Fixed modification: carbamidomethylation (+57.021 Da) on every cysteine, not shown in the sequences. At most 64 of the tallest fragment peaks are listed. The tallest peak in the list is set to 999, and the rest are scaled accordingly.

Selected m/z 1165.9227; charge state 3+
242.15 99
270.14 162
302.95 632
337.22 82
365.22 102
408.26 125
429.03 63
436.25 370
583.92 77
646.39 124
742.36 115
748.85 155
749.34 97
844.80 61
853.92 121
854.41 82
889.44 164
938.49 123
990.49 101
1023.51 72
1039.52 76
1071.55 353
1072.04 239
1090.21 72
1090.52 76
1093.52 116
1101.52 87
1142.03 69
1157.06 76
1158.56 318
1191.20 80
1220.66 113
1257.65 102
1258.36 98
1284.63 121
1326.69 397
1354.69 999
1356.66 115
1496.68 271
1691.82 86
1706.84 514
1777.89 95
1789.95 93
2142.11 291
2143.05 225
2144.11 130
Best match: (+42.01)-AGVFPYRGPGNPVPGPLAPLPDYMSEEKLQEK 0.90
Modified residues: acetylation on the N-terminus | Chemical formula: C160H243N39O47S | Theoretical neutral mass: 3494.7544 Da | Precursor error: -2.3 ppm | Explained intensity: 53% | Cleavages seen: 8 of 31 | Measured neutral mass: 3494.746 Da
Peak annotations:
242.15  a_3
270.14  b_3
365.22  PGPL internal
436.25  PGPLA internal
748.85  y_12²⁺
853.92  y_14²⁺
889.44  y_15²⁺
990.49  y_8
1071.55  y_19²⁺
1158.56  b_11
1284.63  y_10
1354.69  b_13
1496.68  y_12
1706.84  y_14
1777.89  y_15
1789.95  b_18
2142.11  y_19

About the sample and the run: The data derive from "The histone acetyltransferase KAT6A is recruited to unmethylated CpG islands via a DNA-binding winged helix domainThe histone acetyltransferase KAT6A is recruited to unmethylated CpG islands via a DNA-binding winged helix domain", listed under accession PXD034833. The sample under study is from Homo sapiens. Affinity purification–mass spectrometry to identify interaction partners of the histone acetyltransferase KAT6A. FLAG-HA-tagged wild-type KAT6A, a winged helix WH1 KQ-AA DNA-binding mutant and a FLAG-HA-GFP control were stably expressed in HEK293 cells and immunoprecipitated, in biological triplicates. Sample conditions: strain: HEK293; material: cells; extract: FLAG immunoprecipitation. Protease: trypsin. Instrument: Q Exactive HF; fragmentation: HCD.